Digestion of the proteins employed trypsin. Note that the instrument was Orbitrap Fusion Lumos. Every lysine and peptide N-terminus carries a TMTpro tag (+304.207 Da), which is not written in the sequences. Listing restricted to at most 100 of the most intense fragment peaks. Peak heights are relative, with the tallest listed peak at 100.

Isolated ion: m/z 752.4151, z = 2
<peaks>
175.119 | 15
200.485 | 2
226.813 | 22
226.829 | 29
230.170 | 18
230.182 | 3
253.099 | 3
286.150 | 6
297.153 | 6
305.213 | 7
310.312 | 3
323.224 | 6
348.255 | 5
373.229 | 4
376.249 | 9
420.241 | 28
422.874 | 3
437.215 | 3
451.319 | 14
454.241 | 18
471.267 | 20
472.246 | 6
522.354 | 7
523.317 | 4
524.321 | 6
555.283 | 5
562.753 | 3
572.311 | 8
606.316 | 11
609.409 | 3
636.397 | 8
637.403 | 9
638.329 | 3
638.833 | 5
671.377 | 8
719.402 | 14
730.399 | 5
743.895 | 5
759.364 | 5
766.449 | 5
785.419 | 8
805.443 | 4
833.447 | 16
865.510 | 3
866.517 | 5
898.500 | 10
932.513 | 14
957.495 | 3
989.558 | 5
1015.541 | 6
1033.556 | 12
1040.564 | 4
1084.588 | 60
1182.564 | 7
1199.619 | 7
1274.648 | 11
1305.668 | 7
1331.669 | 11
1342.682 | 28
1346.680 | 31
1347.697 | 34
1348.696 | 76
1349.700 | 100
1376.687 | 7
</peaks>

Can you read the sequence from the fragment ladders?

The precursor ion (m/z 752.4151, charge 2+) has a neutral mass of 1502.816 Da.

The y series is read from the C-terminus and starts from water plus a proton (19.018):
y1 175.119: +156.101 = R
y? 471.267: +296.148 = residues not identified by this step
y? 572.311: +101.044 = T
y? 671.377: +99.066 = V
y? 785.419: +114.042 = N
y? 898.500: +113.081 = L/I
y? 1084.588: +186.088 = W
From the last y ion to the intact peptide (MH+): 419.23 = D with the terminal +304.21

Reading the b ions from the N-terminus, with a proton (1.007) as the start:
b1 420.241: +419.234 = D with the terminal +304.21
b2 606.316: +186.075 = W
b3 719.402: +113.086 = L/I
b4 833.447: +114.045 = N
b5 932.513: +99.066 = V
b6 1033.556: +101.043 = T

The steps fix DWLNVT[296.148]R, where a mass stands for residues that they leave open. Mass does not tell L from I, so L stands for either.

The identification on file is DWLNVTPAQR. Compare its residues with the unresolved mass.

The gap of 296.148 is PAQ, calculated 296.148.
The whole peptide comes to 1502.817 Da, against 1502.816 measured.

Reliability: 99%
Peak labels:
175.119: y(1) +R
471.267: y(4) +PAQ
572.311: y(5) +T
671.377: y(6) +V
785.419: y(7) +N
898.500: y(8) +L
1084.588: y(9) +W
420.241: b(1) +D
606.316: b(2) +W
719.402: b(3) +L
833.447: b(4) +N
932.513: b(5) +V
1033.556: b(6) +T
286.150: y(2)-NH3
454.241: y(4)-NH3
555.283: y(5)-NH3
1015.541: b(6)-H2O
743.895: parent-NH3^2
297.153: int PAQ
305.213: whole tag